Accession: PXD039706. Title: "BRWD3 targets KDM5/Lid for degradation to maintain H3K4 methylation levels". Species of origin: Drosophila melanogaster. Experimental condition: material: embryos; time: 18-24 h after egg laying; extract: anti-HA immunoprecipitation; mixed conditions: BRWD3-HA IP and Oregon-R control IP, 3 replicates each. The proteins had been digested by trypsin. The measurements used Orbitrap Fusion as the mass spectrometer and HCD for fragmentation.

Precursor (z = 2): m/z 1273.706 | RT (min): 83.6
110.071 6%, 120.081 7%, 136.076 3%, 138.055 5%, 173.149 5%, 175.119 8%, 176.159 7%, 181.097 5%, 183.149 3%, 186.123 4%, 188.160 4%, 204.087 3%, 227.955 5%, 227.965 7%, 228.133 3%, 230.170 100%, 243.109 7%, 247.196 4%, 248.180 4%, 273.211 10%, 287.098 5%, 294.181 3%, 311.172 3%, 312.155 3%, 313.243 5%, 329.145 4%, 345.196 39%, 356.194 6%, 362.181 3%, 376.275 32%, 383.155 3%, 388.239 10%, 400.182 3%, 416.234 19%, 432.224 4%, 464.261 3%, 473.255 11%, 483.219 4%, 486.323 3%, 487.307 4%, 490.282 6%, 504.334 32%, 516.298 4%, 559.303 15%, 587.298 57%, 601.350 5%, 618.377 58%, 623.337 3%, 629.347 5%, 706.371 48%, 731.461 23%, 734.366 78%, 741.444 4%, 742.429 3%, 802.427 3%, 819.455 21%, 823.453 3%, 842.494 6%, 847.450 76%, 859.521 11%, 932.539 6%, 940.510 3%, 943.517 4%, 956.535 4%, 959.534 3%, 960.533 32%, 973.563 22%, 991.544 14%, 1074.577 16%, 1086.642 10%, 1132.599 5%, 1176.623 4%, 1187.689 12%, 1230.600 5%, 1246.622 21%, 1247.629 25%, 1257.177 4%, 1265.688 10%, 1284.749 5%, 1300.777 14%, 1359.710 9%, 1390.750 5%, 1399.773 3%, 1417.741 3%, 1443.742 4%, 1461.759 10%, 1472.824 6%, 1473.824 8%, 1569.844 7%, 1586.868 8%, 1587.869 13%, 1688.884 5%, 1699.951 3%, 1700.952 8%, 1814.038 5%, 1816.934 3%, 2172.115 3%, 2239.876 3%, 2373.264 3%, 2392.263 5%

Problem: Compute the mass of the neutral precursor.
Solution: 2545.397 Da, from (m/z − 1.00728) × 2.

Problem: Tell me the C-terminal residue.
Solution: Lysine [K].

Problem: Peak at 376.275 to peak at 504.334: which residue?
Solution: Gap: 128.059 | Match: glutamine (Q) | Residue mass: 128.059

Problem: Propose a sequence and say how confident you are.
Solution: (tmt)-DAGNFLINGDLTLNQINQK(tmt)
Estimated probability: 99%

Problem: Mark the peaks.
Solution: 120.081 -> imm F | 228.133 -> int(IN) | 230.170 -> whole tag | 243.109 -> int(NQ) | 287.098 -> int(NGD) | 345.196 -> b1 | 356.194 -> int(LNQ) | 376.275 -> y1 | 388.239 -> a2 | 400.182 -> int(INGD) | 416.234 -> b2 | 432.224 -> int(GNFL) | 473.255 -> b3 | 486.323 -> y2-H2O | 487.307 -> y2-NH3 | 504.334 -> y2 | 559.303 -> a4 | 587.298 -> b4 | 601.350 -> y3-NH3 | 618.377 -> y3 | 706.371 -> a5 | 731.461 -> y4 | 734.366 -> b5 | 819.455 -> a6 | 842.494 -> y5-NH3 | 847.450 -> b6 | 859.521 -> y5 | 932.539 -> a7 | 956.535 -> y6-NH3 | 960.533 -> b7 | 973.563 -> y6 | 1074.577 -> b8 | 1086.642 -> y7 | 1187.689 -> y8 | 1246.622 -> b10 | 1247.629 -> b10 isotope | 1300.777 -> y9 | 1359.710 -> b11 | 1443.742 -> b12-NH3 | 1472.824 -> y11 | 1473.824 -> y11 isotope | 1569.844 -> y12-NH3 | 1586.868 -> y12 | 1587.869 -> y12 isotope | 1699.951 -> y13

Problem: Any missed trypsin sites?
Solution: None were missed.

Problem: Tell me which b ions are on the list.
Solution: b1, b2, b3, b4, b5, b6, b7, b8, b10 and b11.